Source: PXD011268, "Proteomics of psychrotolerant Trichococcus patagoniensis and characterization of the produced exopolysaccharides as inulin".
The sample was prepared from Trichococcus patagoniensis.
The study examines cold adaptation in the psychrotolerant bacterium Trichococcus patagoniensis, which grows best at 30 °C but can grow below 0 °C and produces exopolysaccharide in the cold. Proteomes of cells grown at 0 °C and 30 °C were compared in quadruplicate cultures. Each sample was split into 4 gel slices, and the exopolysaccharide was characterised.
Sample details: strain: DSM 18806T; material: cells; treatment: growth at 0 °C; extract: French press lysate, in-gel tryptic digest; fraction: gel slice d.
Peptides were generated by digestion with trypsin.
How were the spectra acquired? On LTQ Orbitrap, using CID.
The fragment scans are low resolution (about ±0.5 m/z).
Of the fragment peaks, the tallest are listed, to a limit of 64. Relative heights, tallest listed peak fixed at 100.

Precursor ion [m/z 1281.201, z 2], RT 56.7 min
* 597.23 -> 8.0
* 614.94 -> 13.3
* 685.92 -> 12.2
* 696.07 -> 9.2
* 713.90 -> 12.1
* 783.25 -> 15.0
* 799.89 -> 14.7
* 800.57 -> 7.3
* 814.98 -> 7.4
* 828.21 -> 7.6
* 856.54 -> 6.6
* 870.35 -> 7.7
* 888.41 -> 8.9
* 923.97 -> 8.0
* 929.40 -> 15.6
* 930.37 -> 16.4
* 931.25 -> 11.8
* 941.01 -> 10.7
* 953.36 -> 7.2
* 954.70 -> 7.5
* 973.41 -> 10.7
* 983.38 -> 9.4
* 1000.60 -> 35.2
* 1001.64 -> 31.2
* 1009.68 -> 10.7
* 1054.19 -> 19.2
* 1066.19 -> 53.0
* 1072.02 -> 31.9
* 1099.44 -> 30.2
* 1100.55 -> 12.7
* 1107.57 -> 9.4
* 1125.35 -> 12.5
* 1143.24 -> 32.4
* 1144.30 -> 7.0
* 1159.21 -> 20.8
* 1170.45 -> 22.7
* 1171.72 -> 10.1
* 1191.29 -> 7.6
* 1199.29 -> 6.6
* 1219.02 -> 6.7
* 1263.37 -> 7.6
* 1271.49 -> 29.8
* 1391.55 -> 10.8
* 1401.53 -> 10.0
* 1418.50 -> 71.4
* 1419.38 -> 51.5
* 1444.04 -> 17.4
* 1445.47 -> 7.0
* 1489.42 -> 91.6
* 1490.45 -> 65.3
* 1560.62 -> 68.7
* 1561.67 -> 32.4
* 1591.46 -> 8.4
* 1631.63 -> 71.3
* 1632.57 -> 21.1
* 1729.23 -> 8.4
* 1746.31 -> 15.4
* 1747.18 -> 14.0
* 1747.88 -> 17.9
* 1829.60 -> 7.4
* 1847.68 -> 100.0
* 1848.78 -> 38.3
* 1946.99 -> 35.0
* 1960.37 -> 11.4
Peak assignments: 929.40 is y9 | 1000.60 is y10 +A | 1099.44 is y11 +V | 1170.45 is y12 +A | 1271.49 is y13 +T | 1418.50 is y14 +F | 1489.42 is y15 +A | 1560.62 is y16 +A | 1631.63 is y17 +A | 1847.68 is y19 +TD | 1946.99 is y20 +V | 1009.68 is y21(2+) +A | 1066.19 is y22(2+) +L | 1159.21 is y24(2+) +AD | 614.94 is b6 | 814.98 is b8 +VT | 930.37 is b9 +D | 1143.24 is b12 +AAA | 1391.55 is b14 +FT | 783.25 is y8-17 | 1401.53 is y14-17 | 1829.60 is y19-18 | 597.23 is b6-18 | 696.07 is b7-18 | 1054.19 is b11-18 | 1125.35 is b12-18 | 1445.47 is b15-17 | 973.41 is a10 | 983.38 is b10-18 or y10-17 | 931.25 is b9 M+1 | 1100.55 is y11 M+1 | 1144.30 is b12 M+1 | 1419.38 is y14 M+1 | 1490.45 is y15 M+1 | 1848.78 is y19 M+1
Top hit: MLADLAVTDAAAFTAVAEQAKAALAK [very strong]
Formula: C113H189N29O36S; Matched intensity: 74%; Bonds covered: 15 of 25; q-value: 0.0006; Protein: Large ribosomal subunit protein bL20 (rplT, A0A2T5IQY7); Position in protein: 94-119; Precursor neutral mass: 2560.387 Da